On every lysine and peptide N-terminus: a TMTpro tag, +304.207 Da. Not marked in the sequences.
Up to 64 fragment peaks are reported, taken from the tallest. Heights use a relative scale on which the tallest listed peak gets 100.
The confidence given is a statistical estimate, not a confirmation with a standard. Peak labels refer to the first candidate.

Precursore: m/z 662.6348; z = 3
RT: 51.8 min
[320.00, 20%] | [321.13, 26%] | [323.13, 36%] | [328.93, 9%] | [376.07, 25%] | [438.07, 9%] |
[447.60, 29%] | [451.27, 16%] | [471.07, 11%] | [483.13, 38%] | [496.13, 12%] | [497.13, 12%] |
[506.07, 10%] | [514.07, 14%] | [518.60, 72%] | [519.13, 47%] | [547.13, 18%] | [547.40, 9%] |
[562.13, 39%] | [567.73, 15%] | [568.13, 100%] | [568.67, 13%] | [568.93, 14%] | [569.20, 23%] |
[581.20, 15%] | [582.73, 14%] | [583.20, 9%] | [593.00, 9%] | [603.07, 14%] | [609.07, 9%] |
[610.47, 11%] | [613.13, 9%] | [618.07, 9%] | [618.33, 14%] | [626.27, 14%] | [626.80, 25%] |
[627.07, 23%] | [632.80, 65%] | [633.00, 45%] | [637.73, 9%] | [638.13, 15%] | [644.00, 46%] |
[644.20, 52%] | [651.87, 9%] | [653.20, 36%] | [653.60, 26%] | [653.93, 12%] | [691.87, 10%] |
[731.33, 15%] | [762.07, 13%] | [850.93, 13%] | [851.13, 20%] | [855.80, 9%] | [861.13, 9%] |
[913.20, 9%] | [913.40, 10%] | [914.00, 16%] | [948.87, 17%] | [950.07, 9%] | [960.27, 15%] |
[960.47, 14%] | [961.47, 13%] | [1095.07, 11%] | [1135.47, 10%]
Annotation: y5 = 506.07, y8 +DDD = 851.13, b2 +NQ = 547.13, b3 +A = 618.33, b4 +I = 731.33, b8 = 1135.47, b8(2+) = 568.13, b13(2+) = 855.80, b14(2+) +D = 913.40, b15(2+) +A = 948.87, y6-H2O = 603.07, a2 = 519.13
Peptide candidates:
- NQAIYAAVDDDDDDAA [strong, 90%]
PTMs: only the fixed ones | Formula: C76[13C]7H125N19[15N]2O35 | Theoretical neutral mass: 1984.8822 Da | Mass error: +0.2 ppm | Share of listed intensity explained: 22% | Bonds covered: 8 of 15 | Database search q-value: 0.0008 | Protein: Lariat debranching enzyme (DBR1, Q9UK59) | Neutral mass: 1984.883 Da | Order not shown by the fragments: N1-Q2, Y5-V8

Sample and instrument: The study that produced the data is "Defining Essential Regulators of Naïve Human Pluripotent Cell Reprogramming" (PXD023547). Taxonomy: Homo sapiens. Dual cross-linking (DSG, formaldehyde), feeder depletion, nuclear chromatin sonication, anti-PCGF3+5 immunoprecipitation, on-bead trypsin digestion, TMT 16-plex labelling (qPLEX-RIME), Orbitrap Fusion Lumos LC-MS/MS; processed in Proteome Discoverer. Conditions of this sample: material: pluripotent stem cell chromatin; extract: anti-PCGF3+5 chromatin immunoprecipitation (RIME). Proteins were subjected to digestion with trypsin. Measured on Orbitrap Fusion Lumos (CID). Low-resolution MS/MS; allow 0.5 m/z on fragment masses.